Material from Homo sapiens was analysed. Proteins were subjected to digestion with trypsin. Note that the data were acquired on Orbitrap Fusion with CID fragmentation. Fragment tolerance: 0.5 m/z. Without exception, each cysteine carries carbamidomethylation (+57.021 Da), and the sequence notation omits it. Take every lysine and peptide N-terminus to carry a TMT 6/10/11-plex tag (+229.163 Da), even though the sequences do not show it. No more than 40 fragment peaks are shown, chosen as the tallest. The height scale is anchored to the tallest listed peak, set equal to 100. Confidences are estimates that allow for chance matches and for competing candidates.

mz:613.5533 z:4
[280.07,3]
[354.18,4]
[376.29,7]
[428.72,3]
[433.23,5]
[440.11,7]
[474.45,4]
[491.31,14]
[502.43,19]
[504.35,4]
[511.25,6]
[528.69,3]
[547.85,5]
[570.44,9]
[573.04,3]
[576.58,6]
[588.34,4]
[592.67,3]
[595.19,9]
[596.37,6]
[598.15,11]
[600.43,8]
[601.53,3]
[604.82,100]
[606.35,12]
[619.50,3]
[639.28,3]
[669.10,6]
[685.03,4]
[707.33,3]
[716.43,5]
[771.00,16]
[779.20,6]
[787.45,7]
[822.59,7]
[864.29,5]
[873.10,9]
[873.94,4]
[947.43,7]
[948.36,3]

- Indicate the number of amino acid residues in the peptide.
  Peptide length = 17 residues.

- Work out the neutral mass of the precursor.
  Applying (m/z − 1.00728) × 4 yields 2450.184 Da.

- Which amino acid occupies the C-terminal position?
  K = lysine.

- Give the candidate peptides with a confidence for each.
  * ELFQTPDHTEESTTDDK: 99%

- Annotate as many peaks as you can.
  * 376.29 = y1+
* 491.31 = y2+
* 588.34 = y3-H2O+
* 606.35 = y3+
* 707.33 = y4+
* 822.59 = b12++
* 873.10 = b13++

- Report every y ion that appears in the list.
  y1, y2, y3 and y4.